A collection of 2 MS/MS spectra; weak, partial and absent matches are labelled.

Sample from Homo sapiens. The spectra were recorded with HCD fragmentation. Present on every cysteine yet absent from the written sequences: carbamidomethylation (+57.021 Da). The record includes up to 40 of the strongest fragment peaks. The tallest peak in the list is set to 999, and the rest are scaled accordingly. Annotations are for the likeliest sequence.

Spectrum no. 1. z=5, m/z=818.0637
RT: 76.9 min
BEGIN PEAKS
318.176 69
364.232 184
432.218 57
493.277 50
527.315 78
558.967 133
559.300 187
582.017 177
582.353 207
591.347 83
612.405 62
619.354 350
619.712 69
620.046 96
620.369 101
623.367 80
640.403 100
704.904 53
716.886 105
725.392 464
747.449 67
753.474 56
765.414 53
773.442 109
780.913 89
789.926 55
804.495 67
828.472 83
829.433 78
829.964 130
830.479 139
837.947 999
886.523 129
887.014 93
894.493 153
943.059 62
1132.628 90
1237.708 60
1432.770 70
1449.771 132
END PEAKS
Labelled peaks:
m/z 318.176: y3
m/z 364.232: int(LHL)
m/z 432.218: y4
m/z 493.277: int(LHLE)
m/z 558.967: y14+++
m/z 559.300: y14+++ M+1
m/z 619.354: y10++
m/z 716.886: b12++
m/z 725.392: y12++
m/z 780.913: b13++
m/z 829.433: y14-NH3++
m/z 837.947: y14++
m/z 887.014: b15++
m/z 894.493: y15++
m/z 1237.708: y10
m/z 1432.770: b12
m/z 1449.771: y12
Assignment: Q[Deamidated]LERLHLEGNKLQVLGKDLLLPQPDLRYLFLNGNK
Probability: 0.40
Lower-ranked matches: QLERLHLEGN[Deamidated]KLQVLGKDLLLPQPDLRYLFLNGNK, probability 0.30; QLERLHLEGNKLQ[Deamidated]VLGKDLLLPQPDLRYLFLNGNK, probability 0.10; QLERLHLEGNKLQVLGKDLLLPQPDLRYLFLNGNK via the M+1 peak, probability 0.05
Source protein: Leucine-rich alpha-2-glycoprotein (LRG1, P02750)

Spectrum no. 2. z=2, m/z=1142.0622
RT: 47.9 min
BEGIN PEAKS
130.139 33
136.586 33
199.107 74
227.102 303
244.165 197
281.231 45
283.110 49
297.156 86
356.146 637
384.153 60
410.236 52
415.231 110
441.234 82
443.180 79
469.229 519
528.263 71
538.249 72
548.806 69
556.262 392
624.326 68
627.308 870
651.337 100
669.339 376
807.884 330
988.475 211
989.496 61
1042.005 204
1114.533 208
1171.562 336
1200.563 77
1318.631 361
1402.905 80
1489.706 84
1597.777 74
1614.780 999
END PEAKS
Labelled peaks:
m/z 199.107: int(PE-CO)
m/z 227.102: int(PE)
m/z 244.165: y2
m/z 297.156: int(PAQ)
m/z 356.146: int(PEE)
m/z 384.153: int(PDGN)
m/z 415.231: y4
m/z 443.180: int(SPEE)
m/z 469.229: int(PEEL)
m/z 538.249: b5-H2O
m/z 556.262: b5
m/z 627.308: y6
m/z 651.337: b6-H2O
m/z 669.339: b6
m/z 807.884: y16++
m/z 1042.005: y20++
m/z 1114.533: y11
m/z 1171.562: y12
m/z 1318.631: y13
m/z 1614.780: y16
Assignment: ISPEELPAQFGGTLTDPDGNPK
Probability: 0.90
Lower-ranked matches: n/a
Chemical formula: C100H155N25O36
Source protein: SEC14-like protein 3 (SEC14L3, Q9UDX4)